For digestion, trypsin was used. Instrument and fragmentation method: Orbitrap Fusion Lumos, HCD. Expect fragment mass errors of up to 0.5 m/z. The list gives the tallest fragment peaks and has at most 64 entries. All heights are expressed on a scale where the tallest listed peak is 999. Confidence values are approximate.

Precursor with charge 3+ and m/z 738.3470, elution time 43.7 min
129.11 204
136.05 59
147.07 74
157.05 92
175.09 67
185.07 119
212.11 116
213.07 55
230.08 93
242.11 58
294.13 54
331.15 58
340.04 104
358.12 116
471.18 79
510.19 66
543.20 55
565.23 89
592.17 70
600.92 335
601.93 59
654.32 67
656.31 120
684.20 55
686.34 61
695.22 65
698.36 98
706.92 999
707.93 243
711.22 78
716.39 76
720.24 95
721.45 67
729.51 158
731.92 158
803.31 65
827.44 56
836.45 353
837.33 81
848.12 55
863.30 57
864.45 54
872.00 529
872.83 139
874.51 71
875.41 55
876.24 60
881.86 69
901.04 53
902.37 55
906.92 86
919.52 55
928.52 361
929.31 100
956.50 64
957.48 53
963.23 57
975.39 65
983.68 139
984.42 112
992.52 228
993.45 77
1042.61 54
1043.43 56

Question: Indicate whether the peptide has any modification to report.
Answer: Yes, the peptide has carbamidomethylation on the N-terminus.

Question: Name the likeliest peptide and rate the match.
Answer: [Carbamidomethyl]-ATQLAGSDPDYSNRDLYNR
Chance of being right: 85%
Alternative assignments: none found

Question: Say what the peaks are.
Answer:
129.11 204 b1
136.05 59 imm(Y)
147.07 74 ?
157.05 92 y1-H2O
175.09 67 y1
185.07 119 ?
212.11 116 b2-H2O
213.07 55 ?
230.08 93 b2
242.11 58 ?
294.13 54 ?
331.15 58 ?
340.04 104 b3-H2O
358.12 116 b3
471.18 79 b4
510.19 66 ?
543.20 55 ?
565.23 89 y4
592.17 70 ?
600.92 335 y9++
601.93 59 ?
654.32 67 ?
656.31 120 ?
684.20 55 ?
686.34 61 b7
695.22 65 ?
698.36 98 ?
706.92 999 y11++
707.93 243 ?
711.22 78 ?
716.39 76 ?
720.24 95 ?
721.45 67 ?
729.51 158 ?
731.92 158 ?
803.31 65 ?
827.44 56 ?
836.45 353 y6
837.33 81 y6 13C
848.12 55 ?
863.30 57 ?
864.45 54 ?
872.00 529 y15++
872.83 139 ?
874.51 71 ?
875.41 55 ?
876.24 60 ?
881.86 69 ?
901.04 53 ?
902.37 55 ?
906.92 86 ?
919.52 55 ?
928.52 361 y16++
929.31 100 ?
956.50 64 ?
957.48 53 ?
963.23 57 ?
975.39 65 ?
983.68 139 y17-H2O++
984.42 112 ?
992.52 228 y17++
993.45 77 ?
1042.61 54 ?
1043.43 56 ?

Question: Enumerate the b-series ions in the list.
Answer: b1, b2, b3, b4 and b7.

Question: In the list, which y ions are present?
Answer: y1, y4, y6, y9, y11, y15, y16 and y17.

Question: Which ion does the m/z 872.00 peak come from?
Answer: That peak, m/z 872.00, is y15++: the last 15 residues (AGSDPDYSNRDLYNR), charge 2+.